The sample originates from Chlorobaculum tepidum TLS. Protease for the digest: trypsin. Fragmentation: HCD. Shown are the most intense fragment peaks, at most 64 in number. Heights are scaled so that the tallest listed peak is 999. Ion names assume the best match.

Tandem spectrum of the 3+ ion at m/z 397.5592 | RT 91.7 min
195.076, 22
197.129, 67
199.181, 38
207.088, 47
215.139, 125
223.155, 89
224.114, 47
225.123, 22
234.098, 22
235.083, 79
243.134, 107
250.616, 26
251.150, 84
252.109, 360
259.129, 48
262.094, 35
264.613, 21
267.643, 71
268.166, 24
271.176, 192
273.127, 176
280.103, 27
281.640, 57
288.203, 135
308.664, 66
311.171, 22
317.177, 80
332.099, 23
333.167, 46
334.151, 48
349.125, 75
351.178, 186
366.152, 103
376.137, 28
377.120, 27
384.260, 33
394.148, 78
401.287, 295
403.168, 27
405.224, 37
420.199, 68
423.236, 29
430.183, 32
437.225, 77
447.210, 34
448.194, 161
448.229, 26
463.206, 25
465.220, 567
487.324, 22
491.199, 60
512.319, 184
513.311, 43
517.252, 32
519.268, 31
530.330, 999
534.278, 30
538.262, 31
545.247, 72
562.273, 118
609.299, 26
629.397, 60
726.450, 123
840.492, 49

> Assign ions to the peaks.
197.129 is internal PV, 215.139 is internal EL-CO, 224.114 is internal NH-CO, 225.123 is internal EL-H2O, 243.134 is internal EL, 252.109 is internal NH, 271.176 is y2-NH3, 273.127 is b5-NH3++, 281.640 is b5++, 288.203 is y2, 311.171 is internal NPV, 333.167 is b3-H2O, 334.151 is b3-NH3, 351.178 is b3, 366.152 is internal NHN, 384.260 is y3-NH3, 401.287 is y3, 437.225 is a4, 447.210 is b4-H2O, 448.194 is b4-NH3, 448.229 is internal HNPV, 463.206 is internal NHNP, 465.220 is b4, 512.319 is y4-H2O, 530.330 is y4, 534.278 is a5, 545.247 is b5-NH3, 562.273 is b5, 629.397 is y5, 726.450 is y6, 840.492 is y7

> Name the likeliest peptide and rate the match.
VNHNPVELLR
Probability correct: 99%

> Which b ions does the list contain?
b3, b4 and b5.

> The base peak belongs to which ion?
m/z: 530.330 | Ion: y4 | Description: the last 4 residues (ELLR), charge 1+